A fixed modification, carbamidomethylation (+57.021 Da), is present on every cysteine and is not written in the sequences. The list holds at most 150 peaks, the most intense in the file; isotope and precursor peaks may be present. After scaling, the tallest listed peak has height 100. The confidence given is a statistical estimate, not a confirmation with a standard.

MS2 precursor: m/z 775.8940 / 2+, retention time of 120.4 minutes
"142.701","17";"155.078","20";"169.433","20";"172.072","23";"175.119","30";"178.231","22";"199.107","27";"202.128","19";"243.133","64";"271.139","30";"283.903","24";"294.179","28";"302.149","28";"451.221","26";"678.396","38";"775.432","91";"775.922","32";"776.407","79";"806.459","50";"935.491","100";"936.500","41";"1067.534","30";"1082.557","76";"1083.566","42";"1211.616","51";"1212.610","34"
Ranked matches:
#1 EPLEFEQYLNLR - 0.99
PTMs: none; Theoretical neutral mass: 1549.7777 Da; Precursor mass error: -2.7 ppm; Source protein: DnaJ homolog subfamily C member 13 (DNAJC13, O75165); Position in protein: 211-222; Protein's organism: Homo sapiens; Precursor neutral mass: 1549.773 Da; Order taken from the database: E1-L3, Y8-L11
Peak annotations:
  175.119 y(1)
  678.396 y(5)
  806.459 y(6)
  935.491 y(7)
  1082.557 y(8)
  1211.616 y(9)
  451.221 b(4)-H2O
  199.107 a(2)
  243.133 LE internal
  936.500 y(7)+i
  1083.566 y(8)+i
  1212.610 y(9)+i

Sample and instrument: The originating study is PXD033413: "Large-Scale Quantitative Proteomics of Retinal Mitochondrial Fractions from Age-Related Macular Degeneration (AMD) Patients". Sample from Homo sapiens. Experimental condition: material: retinal pigment epithelium, organelle-enriched fraction; clinical group: no AMD (Minnesota Grading System stage 1). The digestion used trypsin. Spectra from Orbitrap Fusion Lumos.